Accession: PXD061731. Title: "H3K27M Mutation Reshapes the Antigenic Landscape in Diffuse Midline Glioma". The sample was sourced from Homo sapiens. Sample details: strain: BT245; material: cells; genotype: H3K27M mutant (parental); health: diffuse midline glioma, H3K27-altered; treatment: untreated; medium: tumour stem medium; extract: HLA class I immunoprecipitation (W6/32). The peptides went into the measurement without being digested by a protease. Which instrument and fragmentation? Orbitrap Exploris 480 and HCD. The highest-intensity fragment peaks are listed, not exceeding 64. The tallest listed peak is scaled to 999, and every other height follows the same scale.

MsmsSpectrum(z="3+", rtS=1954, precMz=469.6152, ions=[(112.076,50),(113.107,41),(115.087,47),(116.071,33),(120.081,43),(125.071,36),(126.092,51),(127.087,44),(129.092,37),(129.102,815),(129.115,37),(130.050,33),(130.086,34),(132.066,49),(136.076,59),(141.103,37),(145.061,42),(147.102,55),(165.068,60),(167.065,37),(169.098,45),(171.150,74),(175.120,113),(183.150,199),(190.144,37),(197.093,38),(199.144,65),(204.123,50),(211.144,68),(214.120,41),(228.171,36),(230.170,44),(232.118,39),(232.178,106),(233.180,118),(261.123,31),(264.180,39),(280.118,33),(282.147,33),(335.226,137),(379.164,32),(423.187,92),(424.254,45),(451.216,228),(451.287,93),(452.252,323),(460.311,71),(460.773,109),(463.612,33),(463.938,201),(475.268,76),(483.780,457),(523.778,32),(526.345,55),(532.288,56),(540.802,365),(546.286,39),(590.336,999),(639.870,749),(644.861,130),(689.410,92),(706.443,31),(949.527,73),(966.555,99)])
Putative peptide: KVVNPYYLRVR (almost certain)
Modified residues: none
Monoisotopic mass: 1405.8194 Da
Matched intensity: 52%
Bond coverage: 6 of 10
Protein match: 5'-AMP-activated protein kinase catalytic subunit alpha-1 (PRKAA1, Q13131)
Location: 436-446
Taxon: Homo sapiens
Residues whose order the peaks leave open: P5-Y6, Y7-V10
Peak assignments: y1 +R = 175.120 | y5 = 706.443 | y7 +PY = 966.555 | y7(2+) = 483.780 | y8(2+) +N = 540.802 | y9(2+) +V = 590.336 | y10(2+) +V = 639.870 | b2 +KV = 228.171 | y4-NH3 = 526.345 | y5-NH3 = 689.410 | y7-NH3 = 949.527 | y7-NH3(2+) = 475.268 | y8-NH3(2+) = 532.288 | b2-NH3 = 211.144 | b4-NH3 = 424.254 | prec-H2O(3+) = 463.612 | prec-NH3(3+) = 463.938 | int. VV-CO = 171.150 | int. VV = 199.144 | int. VN = 214.120 | int. PY = 261.123 | imm(R) = 129.115 | imm(Y) = 136.076